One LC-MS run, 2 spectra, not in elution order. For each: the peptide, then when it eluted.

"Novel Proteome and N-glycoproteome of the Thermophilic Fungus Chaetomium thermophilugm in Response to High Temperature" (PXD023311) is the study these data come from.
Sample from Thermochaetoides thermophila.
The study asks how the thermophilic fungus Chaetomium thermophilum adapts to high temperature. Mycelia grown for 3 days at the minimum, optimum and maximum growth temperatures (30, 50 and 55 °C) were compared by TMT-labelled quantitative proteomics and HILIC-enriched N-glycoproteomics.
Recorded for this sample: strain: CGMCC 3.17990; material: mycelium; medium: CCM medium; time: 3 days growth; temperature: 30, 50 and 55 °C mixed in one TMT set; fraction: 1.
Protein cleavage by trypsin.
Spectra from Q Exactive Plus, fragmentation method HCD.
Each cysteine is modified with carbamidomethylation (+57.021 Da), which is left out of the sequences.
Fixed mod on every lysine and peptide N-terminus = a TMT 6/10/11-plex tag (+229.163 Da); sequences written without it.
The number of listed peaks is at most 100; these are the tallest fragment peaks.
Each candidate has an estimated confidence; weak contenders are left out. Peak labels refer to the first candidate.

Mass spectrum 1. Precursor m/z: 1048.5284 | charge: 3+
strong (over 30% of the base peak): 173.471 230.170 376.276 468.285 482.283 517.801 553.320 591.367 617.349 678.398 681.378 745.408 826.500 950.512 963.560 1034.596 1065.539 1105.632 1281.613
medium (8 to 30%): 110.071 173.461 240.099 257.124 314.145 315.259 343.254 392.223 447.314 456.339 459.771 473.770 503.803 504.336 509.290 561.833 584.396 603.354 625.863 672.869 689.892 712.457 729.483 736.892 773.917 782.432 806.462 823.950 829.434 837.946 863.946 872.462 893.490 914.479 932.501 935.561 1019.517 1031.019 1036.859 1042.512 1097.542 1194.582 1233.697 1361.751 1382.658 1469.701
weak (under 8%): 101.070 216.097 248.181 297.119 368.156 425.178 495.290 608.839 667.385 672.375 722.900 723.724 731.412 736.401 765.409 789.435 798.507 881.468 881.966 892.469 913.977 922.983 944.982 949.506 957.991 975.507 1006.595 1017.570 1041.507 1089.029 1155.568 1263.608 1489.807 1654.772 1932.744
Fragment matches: 376.276 (y1), 447.314 (y2), 504.336 (y3), 591.367 (y4), 678.398 (y5), 806.462 (y6), 893.490 (y7), 950.512 (y8), 1065.539 (y9), 1194.582 (y10), 1281.613 (y11), 1382.658 (y12), 1469.701 (y13), 1654.772 (y15), 343.254 (b1), 456.339 (b2), 584.396 (b3), 712.457 (b4), 826.500 (b5), 963.560 (b6), 482.283 (b6^2), 1034.596 (b7), 517.801 (b7^2), 1105.632 (b8), 553.320 (b8^2), 1233.697 (b9), 617.349 (b9^2), 1361.751 (b10), 681.378 (b10^2), 1489.807 (b11), 745.408 (b11^2), 773.917 (b12^2), 837.946 (b13^2), 881.468 (b14^2), 975.507 (b16^2), 1097.542 (b18^2), 789.435 (y6-17), 932.501 (y8-18), 1263.608 (y11-18), 473.770 (b6-17^2), 1017.570 (b7-17), 509.290 (b7-17^2), 608.839 (b9-17^2), 672.375 (b10-18^2), 672.869 (b10-17^2), 736.401 (b11-18^2), 736.892 (b11-17^2), 765.409 (b12-17^2), 829.434 (b13-17^2), 872.462 (b14-18^2), 922.983 (b15-18^2), 1031.019 (b17-18^2), 1089.029 (b18-17^2), 315.259 (a1), 798.507 (a5), 935.561 (a6), 1006.595 (a7), 216.097 (int QS), 257.124 (int QQ), 314.145 (int QQG), 101.070 (Imm-Q), 110.071 (Imm-H), 230.170 (intact tag), 881.966 (b14^2 13C)
What it could be: {"ILQQNHAAQQQGQSTSEN(+0.98)GSQSSGAK": "confident, 99%"}
Eluted at 16.1 min

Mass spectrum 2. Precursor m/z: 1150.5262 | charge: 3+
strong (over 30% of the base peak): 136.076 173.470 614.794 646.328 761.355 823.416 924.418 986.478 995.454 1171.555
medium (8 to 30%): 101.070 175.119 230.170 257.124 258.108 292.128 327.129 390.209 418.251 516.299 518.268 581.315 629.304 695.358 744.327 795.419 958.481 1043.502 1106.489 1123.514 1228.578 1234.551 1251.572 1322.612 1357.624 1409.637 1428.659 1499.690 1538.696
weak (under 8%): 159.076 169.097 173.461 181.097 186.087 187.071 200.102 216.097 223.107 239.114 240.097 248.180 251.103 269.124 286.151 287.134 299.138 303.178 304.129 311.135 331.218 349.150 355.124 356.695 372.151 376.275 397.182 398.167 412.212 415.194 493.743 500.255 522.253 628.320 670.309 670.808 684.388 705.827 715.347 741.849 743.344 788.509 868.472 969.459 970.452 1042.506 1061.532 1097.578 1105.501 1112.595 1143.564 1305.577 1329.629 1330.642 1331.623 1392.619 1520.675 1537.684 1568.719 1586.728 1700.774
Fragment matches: 175.119 (y1), 303.178 (y2), 390.209 (y3), 518.268 (y4), 646.328 (y5), 761.355 (y6), 924.418 (y7), 995.454 (y8), 1123.514 (y9), 1251.572 (y10), 1322.612 (y11), 1409.637 (y12), 1700.774 (y14), 331.218 (b1), 418.251 (b2), 581.315 (b3), 695.358 (b4), 823.416 (b5), 986.478 (b6), 1043.502 (b7), 1171.555 (b8), 1228.578 (b9), 1357.624 (b10), 1428.659 (b11), 1499.690 (b12), 1586.728 (b13), 286.151 (y2-17), 500.255 (y4-18), 628.320 (y5-18), 629.304 (y5-17), 743.344 (y6-18), 744.327 (y6-17), 1105.501 (y9-18), 1106.489 (y9-17), 1234.551 (y10-17), 1305.577 (y11-17), 1392.619 (y12-17), 1520.675 (y13-17), 969.459 (b6-17), 1568.719 (b13-18), 795.419 (a5), 958.481 (a6), 1143.564 (a8), 1329.629 (a10), 159.076 (int AS), 186.087 (int GQ), 187.071 (int GE), 200.102 (int AQ), 216.097 (int QS), 223.107 (int SY-28), 240.097 (int GEA-18), 251.103 (int SY), 257.124 (int QQ), 258.108 (int GEA), 269.124 (int QSA-18), 287.134 (int QSA), 292.128 (int QY), 349.150 (int QYG), 372.151 (int N(+0.98)QQ), 415.194 (int QSAQ), 101.070 (Imm-Q), 136.076 (Imm-Y), 230.170 (intact tag), 1330.642 (a10 13C)
What it could be: {"TSYNQYGQGEAASYYQSAQQAYN(+0.98)QQSQR": "confident, 99%"}
Eluted at 24.7 min